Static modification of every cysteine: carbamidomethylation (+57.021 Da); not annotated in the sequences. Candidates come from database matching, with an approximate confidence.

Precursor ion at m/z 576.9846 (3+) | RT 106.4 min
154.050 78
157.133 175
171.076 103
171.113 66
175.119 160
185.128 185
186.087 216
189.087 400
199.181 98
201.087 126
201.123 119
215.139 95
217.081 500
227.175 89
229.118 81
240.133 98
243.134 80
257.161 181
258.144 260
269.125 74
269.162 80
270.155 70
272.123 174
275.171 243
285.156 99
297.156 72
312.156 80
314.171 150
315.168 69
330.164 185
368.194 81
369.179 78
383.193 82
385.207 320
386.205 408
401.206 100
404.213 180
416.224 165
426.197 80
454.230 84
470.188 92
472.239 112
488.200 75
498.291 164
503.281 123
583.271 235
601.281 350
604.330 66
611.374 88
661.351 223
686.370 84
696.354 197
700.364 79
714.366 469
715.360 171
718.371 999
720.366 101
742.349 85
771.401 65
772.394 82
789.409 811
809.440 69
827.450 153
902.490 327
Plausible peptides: {"SEIAAELIIAGGTVEQK": "99%"}
Mods: none
Monoisotopic mass: 1727.9305 Da
From protein: Isobutyryl-CoA dehydrogenase (SPO0693, Q5LVK7)
Protein positions: 265-281
Taxon: Ruegeria pomeroyi
Fragment annotation: int. IA-CO at 157.133, int. IA at 185.128, int. AGG at 186.087, a2 at 189.087, int. LI-CO at 199.181, int. AE at 201.087, int. TV at 201.123, int. EI-CO at 215.139, b2 at 217.081, int. LI at 227.175, int. VE at 229.118, int. EI at 243.134, y2-H2O at 257.161, y2-NH3 at 258.144, int. AAE at 272.123, y2 at 275.171, b3-H2O at 312.156, int. EIA at 314.171, int. GGTV at 315.168, b3 at 330.164, b4-H2O at 383.193, int. EIAA at 385.207, y3-H2O at 386.205, b4 at 401.206, y3 at 404.213, b5-H2O at 454.230, b5 at 472.239, y4 at 503.281, b6-H2O at 583.271, b6 at 601.281, y5 at 604.330, y6 at 661.351, a7 at 686.370, b7-H2O at 696.354, y7-H2O at 700.364, b7 at 714.366, y7 at 718.371, y8-H2O at 771.401, y8 at 789.409, b8-H2O at 809.440, b8 at 827.450, y9 at 902.490

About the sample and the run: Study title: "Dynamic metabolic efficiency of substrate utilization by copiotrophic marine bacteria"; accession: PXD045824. The study covers Alteromonas macleodii and Ruegeria pomeroyi DSS-3. Recorded for this sample: strain: DSS-3; material: cells; medium: acetate. The peptides come from proteins digested with trypsin. MS instrument: Orbitrap Fusion.